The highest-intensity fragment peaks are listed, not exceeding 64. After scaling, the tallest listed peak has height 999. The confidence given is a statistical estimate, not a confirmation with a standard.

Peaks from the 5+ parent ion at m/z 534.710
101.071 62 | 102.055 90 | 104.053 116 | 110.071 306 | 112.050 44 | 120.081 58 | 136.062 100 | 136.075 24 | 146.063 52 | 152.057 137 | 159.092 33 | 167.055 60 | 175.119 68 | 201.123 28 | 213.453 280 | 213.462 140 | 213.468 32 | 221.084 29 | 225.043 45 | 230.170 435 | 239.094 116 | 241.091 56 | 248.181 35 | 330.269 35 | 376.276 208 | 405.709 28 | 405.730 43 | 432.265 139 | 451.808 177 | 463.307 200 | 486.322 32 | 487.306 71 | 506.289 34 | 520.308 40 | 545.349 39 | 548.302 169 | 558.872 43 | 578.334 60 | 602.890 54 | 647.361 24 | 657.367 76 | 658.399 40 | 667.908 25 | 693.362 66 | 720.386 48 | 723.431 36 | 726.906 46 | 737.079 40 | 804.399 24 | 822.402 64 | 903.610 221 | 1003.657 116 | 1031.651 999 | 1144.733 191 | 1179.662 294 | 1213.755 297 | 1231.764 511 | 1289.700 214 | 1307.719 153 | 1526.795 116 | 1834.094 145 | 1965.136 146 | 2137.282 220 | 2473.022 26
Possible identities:
  (tmt)-TTIK(tmt)EISMQK(tmt)EDDSK(tmt) (99%)
PTMs: a TMT 6/10/11-plex tag on the N-terminus, a TMT 6/10/11-plex tag on K4, a TMT 6/10/11-plex tag on K10 and a TMT 6/10/11-plex tag on K15 | Formula: C104[13C]16H205N23[15N]4O37S | Intensity explained: 58% | Cleavages seen: 13 of 14 | From protein: Desmoplakin (DSP, P15924)
Matched peaks: 1031.651 [b5], 1231.764 [b7], 230.170 [whole tag], 1213.755 [b7-H2O], 1179.662 [y6], 1289.700 [y7-H2O], 376.276 [y1], 463.307 [y2], 1144.733 [b6], 451.808 [b4^2], 1307.719 [y7], 432.265 [b2], 1003.657 [a5], 104.053 [imm. M], 102.055 [imm. E], 487.306 [int. K(tmt)E], 693.362 [y4], 822.402 [y5], 101.071 [imm. Q], 578.334 [y3], 545.349 [b3], 486.322 [int. QK(tmt)], 201.123 [int. IS], 804.399 [y5-H2O]

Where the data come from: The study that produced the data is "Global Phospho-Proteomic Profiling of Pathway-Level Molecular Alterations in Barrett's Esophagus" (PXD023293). The origin of the sample is Homo sapiens. Sample conditions: material: esophageal biopsy; multiplexed: Barrett's esophagus, paired adjacent normal and non-Barrett's control biopsies. For digestion, trypsin was used. Acquisition instrument: Q Exactive HF-X. The peak lists were processed by MaxQuant, which moves fragments of known charge to their 1+ m/z.